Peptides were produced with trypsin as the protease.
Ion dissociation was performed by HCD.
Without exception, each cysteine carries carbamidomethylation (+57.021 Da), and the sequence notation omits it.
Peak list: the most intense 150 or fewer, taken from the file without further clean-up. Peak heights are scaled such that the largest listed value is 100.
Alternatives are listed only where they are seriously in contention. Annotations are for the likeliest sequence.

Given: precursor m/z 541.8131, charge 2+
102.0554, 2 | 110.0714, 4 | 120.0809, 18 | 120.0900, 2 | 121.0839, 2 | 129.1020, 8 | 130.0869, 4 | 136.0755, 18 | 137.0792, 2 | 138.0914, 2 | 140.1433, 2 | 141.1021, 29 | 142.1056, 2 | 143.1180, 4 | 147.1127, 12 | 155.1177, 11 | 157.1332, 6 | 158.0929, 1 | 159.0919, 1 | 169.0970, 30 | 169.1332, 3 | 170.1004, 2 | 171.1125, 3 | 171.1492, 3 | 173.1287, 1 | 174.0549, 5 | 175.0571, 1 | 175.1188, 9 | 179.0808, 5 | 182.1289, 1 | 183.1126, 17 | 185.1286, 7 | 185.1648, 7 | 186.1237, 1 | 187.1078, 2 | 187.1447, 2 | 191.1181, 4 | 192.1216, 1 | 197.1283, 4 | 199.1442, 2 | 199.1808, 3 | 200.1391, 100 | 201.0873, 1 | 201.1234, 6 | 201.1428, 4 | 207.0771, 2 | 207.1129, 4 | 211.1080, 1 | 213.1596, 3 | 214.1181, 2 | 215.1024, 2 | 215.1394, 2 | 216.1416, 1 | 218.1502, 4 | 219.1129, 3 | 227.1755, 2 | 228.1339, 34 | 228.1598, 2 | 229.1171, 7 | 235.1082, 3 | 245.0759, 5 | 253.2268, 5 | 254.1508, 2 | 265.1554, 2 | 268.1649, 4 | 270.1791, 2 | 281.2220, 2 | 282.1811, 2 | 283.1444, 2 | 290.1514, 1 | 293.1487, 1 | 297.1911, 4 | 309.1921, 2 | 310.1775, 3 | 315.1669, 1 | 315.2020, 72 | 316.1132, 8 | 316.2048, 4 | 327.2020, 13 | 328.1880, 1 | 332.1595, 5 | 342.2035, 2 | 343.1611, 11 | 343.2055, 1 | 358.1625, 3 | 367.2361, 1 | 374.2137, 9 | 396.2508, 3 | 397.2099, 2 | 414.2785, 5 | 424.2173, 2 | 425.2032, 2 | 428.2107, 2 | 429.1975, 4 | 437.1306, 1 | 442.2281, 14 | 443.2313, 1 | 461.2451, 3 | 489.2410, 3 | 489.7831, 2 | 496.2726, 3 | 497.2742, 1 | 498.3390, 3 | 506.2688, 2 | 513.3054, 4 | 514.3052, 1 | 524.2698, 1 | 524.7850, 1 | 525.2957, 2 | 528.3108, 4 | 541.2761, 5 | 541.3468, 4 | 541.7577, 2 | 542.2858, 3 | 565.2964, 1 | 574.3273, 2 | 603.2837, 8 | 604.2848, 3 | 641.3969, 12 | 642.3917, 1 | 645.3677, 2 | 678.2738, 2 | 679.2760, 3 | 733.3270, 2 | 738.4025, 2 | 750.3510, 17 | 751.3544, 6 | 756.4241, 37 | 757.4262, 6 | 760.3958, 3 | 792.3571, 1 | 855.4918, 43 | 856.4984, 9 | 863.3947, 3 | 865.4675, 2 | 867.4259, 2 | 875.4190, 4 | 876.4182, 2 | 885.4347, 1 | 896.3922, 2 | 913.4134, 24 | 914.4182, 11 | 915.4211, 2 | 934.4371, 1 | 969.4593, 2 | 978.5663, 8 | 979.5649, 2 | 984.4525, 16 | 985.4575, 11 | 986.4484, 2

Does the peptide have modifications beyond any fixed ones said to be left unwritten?
None.

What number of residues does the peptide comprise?
10 residues long.

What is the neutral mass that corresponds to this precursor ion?
The calculation (m/z − 1.00728) × 2 returns 1081.612 Da.

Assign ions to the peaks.
129.1020 y1-H2O
130.0869 y1-NH3
141.1021 internal PA-CO
142.1056 internal PA-CO 13C
147.1127 y1
169.0970 internal PA
169.1332 internal VP-CO
170.1004 internal PA 13C
185.1648 internal LV-CO
186.1237 internal NV-CO
187.1078 internal VD-CO
197.1283 internal VP
200.1391 a2
201.1234 y2-NH3
201.1428 a2 13C
211.1080 b2-NH3
213.1596 internal LV
214.1181 internal NV
215.1024 internal VD
218.1502 y2
228.1339 b2
229.1171 internal DL
268.1649 internal VPA
297.1911 y3-H2O
309.1921 b3-H2O
310.1775 b3-NH3
315.2020 y3
316.2048 y3 13C
327.2020 b3
328.1880 internal LVD
343.1611 internal DLN
424.2173 b4-H2O
425.2032 b4-NH3
442.2281 b4
443.2313 b4 13C
528.3108 y5
641.3969 y6
756.4241 y7
757.4262 y7 13C
855.4918 y8
856.4984 y8 13C

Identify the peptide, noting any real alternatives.
- NLVDLNVPAK (99%)

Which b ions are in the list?
b2, b3 and b4.